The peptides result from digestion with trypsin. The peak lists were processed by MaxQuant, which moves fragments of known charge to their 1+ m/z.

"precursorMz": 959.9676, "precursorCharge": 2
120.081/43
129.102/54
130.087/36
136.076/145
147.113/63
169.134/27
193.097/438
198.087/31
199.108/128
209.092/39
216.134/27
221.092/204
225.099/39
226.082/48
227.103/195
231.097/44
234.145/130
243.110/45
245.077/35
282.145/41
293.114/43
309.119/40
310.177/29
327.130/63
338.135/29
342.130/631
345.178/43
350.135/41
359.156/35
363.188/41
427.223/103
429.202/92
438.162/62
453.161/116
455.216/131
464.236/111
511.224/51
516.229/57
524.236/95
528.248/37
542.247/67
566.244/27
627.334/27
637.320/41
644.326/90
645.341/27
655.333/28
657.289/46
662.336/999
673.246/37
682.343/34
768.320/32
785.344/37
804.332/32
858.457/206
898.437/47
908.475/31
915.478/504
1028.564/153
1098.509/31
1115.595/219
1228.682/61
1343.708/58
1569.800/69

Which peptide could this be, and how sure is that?
GYEPEDLSLGPVPTTESK
Certainty: 0.99

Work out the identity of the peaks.
y1-H2O (129.102), y1-NH3 (130.087), imm. Y (136.076), y1 (147.113), a2 (193.097), internal PT (199.108), internal EP-H2O (209.092), y2-H2O (216.134), b2 (221.092), internal EP (227.103), internal TE (231.097), y2 (234.145), internal ED (245.077), internal YE (293.114), internal PED (342.130), y3-H2O (345.178), b3 (350.135), y3 (363.188), internal PTTE (429.202), internal PEDL (455.216), y4 (464.236), internal PTTES (516.229), internal PEDLS (542.247), y6-H2O (644.326), internal PEDLSL (655.333), y6 (662.336), b6-H2O (673.246), y8 (858.457), y9 (915.478), y10 (1028.564), y11 (1115.595), y12 (1228.682), y13 (1343.708), y15 (1569.800)